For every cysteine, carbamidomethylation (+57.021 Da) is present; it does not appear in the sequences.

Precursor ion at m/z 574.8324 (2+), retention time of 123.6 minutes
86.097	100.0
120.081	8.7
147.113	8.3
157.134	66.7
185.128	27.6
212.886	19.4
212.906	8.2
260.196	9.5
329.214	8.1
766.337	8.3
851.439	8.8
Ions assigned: 86.097 -> imm L/I, 120.081 -> imm F, 147.113 -> y1, 157.134 -> a2, 185.128 -> b2, 260.196 -> y2, 851.439 -> y7
Peptide: ALLDFLTDLK
Estimated probability: 0.90
Other possibilities: none close
Mass error: +1.2 ppm | Bond coverage: 4 of 9 | Neutral mass: 1147.650 Da

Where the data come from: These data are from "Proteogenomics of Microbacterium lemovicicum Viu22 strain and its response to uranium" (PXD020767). Species: Microbacterium sp. LEw-1055. Sample conditions: strain: Viu22. The protease used was trypsin. Analysis was carried out on Q Exactive HF.